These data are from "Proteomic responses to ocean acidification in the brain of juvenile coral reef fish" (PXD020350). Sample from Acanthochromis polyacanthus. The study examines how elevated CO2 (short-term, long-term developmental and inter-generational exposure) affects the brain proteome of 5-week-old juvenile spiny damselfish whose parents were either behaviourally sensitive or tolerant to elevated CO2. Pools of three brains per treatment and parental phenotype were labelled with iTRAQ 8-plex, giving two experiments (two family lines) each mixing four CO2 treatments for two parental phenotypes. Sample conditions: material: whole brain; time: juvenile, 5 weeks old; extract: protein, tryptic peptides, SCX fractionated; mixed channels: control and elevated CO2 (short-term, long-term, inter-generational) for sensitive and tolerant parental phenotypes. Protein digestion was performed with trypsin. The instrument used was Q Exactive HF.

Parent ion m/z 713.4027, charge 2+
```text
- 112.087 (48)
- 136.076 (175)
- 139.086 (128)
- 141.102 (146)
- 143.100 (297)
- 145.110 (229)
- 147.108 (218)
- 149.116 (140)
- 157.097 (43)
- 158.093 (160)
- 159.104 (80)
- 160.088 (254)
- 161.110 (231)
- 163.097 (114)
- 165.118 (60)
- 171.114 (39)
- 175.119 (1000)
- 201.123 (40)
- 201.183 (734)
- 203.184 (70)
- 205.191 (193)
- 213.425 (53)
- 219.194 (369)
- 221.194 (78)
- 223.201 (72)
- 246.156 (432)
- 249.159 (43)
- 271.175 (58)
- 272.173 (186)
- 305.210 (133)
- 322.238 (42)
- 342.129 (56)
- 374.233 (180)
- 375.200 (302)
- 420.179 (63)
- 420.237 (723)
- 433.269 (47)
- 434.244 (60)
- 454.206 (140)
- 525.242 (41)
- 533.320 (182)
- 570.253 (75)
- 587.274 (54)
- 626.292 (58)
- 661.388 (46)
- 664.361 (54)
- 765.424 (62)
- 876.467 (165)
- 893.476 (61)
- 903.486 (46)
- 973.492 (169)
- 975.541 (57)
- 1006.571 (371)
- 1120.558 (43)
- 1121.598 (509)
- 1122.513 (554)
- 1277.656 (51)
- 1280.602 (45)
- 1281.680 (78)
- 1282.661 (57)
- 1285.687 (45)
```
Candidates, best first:
1. [iTRAQ8plex]-DIQTNVYIR	99%
Mods: an iTRAQ 8-plex tag on the N-terminus
Formula: C56[13C]7H104N17[15N]O19
Monoisotopic mass: 1424.7930 Da
Precursor mass error: -1.5 ppm
Bonds covered: 6 of 8
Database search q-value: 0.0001
Protein's organism: Acanthochromis polyacanthus
Interpreted peaks: 112.087 -> immonium R-NH3, 136.076 -> immonium Y, 158.093 -> y1-NH3, 175.119 -> y1, 271.175 -> y2-NH3, 305.210 -> cleaved tag, 420.237 -> b1, 434.244 -> y3-NH3, 533.320 -> b2, 661.388 -> b3, 765.424 -> y6, 876.467 -> b5, 893.476 -> y7, 975.541 -> b6, 1006.571 -> y8, 1121.598 -> b7-NH3